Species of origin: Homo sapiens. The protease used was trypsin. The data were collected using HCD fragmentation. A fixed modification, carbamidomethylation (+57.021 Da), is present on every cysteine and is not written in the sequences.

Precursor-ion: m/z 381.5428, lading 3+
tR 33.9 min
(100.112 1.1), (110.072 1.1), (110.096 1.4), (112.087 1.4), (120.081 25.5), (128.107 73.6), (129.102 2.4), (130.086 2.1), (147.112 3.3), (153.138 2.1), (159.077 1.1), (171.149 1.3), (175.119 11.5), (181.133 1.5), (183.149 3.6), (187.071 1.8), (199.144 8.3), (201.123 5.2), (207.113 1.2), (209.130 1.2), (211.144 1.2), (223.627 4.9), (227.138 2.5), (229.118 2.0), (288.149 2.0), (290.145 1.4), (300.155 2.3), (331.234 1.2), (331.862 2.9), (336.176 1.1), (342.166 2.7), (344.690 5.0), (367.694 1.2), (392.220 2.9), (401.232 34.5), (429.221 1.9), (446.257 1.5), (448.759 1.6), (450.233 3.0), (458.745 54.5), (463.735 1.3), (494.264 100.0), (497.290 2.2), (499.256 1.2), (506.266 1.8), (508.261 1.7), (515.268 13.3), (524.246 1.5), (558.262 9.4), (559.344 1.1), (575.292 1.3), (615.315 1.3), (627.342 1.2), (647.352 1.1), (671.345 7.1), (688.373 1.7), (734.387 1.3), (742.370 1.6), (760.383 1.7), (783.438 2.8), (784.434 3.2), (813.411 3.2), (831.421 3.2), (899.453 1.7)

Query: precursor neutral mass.
1141.607 Da, calculated as (m/z − 1.00728) × 3.

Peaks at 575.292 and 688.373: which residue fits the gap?
A residue mass of 113.084, that of leucine or isoleucine (L/I), matches the observed gap of 113.081.

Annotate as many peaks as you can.
- 112.087: Imm-R-NH3
- 128.107: a1
- 159.077: internal AD-CO
- 175.119: y1
- 187.071: internal AD
- 199.144: a2
- 201.123: internal DL-CO
- 209.130: b2-H2O
- 223.627: y3(2+)
- 227.138: b2
- 229.118: internal DL
- 288.149: y4(2+)
- 290.145: y2
- 300.155: internal ADL
- 336.176: y5-NH3(2+)
- 342.166: b3
- 344.690: y5(2+)
- 401.232: y6(2+)
- 429.221: y3-NH3
- 450.233: y7-NH3(2+)
- 458.745: y7(2+)
- 494.264: y8(2+)
- 558.262: y4-NH3
- 575.292: y4
- 671.345: y5-NH3
- 688.373: y5
- 784.434: y6-NH3
- 899.453: y7-NH3

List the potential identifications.
(+42.01)-LADLIERDR (high, 99%)

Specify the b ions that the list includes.
b2 and b3.

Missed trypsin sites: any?
Missed after R7; count 1.